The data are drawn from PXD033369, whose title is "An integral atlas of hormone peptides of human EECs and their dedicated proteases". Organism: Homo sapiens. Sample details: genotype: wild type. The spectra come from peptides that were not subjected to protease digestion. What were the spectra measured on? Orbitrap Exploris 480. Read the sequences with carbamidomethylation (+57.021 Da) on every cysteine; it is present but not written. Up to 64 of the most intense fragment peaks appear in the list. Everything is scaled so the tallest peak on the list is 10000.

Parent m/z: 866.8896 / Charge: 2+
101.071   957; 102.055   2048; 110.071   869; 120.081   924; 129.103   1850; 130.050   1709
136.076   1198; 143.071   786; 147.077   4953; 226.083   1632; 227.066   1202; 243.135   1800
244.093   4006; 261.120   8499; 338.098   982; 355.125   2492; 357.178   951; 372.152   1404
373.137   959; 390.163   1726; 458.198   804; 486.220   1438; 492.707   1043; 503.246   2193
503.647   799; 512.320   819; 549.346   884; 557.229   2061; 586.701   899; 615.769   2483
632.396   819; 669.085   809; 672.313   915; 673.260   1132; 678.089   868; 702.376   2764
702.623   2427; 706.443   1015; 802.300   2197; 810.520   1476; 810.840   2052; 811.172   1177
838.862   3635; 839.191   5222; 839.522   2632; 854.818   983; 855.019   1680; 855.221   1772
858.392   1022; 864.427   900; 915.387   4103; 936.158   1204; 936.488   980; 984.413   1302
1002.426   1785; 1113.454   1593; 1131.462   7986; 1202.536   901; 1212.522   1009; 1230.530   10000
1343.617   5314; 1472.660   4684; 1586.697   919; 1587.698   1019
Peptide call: HSGFEDELSEVLENQ - high
Chemical formula: C73H109N19O30 | Calculated monoisotopic mass: 1731.7588 Da | Precursor mass error: +3.4 ppm | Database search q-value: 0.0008 | Species: Homo sapiens | Observed mass: 1731.765 Da | Order taken from the database: H1-D6
Fragment assignments:
imm. Q	101.071
imm. E	102.055
imm. H	110.071
imm. F	120.081
y1-17	130.050
y1	147.077
int. EL	243.135
y2-17	244.093
y2	261.120
int. LEN	357.178
y3-18	372.152
y3-17	373.137
y3	390.163
b8(2+)	458.198
y4-17	486.220
b9-18(2+)	492.707
y4	503.246
b10-18(2+)	557.229
b11(2+)	615.769
b12(2+)	672.313
b6	673.260
b7	802.300
b8	915.387
b9-18	984.413
b9	1002.426
b10-18	1113.454
b10	1131.462
a11	1202.536
b11-18	1212.522
b11	1230.530
b12	1343.617
b13	1472.660
b14	1586.697
b14 iso1	1587.698